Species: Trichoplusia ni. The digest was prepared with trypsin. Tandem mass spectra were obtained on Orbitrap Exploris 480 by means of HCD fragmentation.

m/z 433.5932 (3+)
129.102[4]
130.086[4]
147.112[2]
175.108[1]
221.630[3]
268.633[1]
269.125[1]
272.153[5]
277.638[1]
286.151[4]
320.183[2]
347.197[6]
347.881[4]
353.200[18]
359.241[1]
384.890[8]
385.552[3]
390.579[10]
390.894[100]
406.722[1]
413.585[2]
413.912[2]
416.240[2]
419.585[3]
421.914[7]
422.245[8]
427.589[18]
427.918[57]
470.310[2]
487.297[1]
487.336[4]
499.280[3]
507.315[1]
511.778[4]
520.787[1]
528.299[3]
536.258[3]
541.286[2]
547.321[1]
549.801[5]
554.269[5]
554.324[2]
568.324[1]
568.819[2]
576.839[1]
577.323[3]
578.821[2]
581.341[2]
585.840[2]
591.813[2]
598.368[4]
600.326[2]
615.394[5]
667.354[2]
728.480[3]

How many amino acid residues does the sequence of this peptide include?
10 residues in total.

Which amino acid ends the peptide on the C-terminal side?
Lysine, K.

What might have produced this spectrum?
ERRELQARLK [very strong]

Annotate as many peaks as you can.
* 427.918 = parent-NH3^3+
* 427.589 = parent-H2O^3+
* 390.579 = y9^3+
* 554.269 = b4-NH3
* 615.394 = y5
* 129.102 = y1-H2O
* 286.151 = b2
* 511.778 = b8-NH3^2+
* 487.336 = y4
* 130.086 = y1-NH3
* 598.368 = y5-NH3
* 728.480 = y6
* 221.630 = b3^2+
* 147.112 = y1
* 667.354 = b5-NH3
* 470.310 = y4-NH3
* 507.315 = y8^2+
* 568.324 = b9-NH3^2+
* 576.839 = b9^2+
* 406.722 = b6^2+
* 277.638 = b4-NH3^2+
* 269.125 = b2-NH3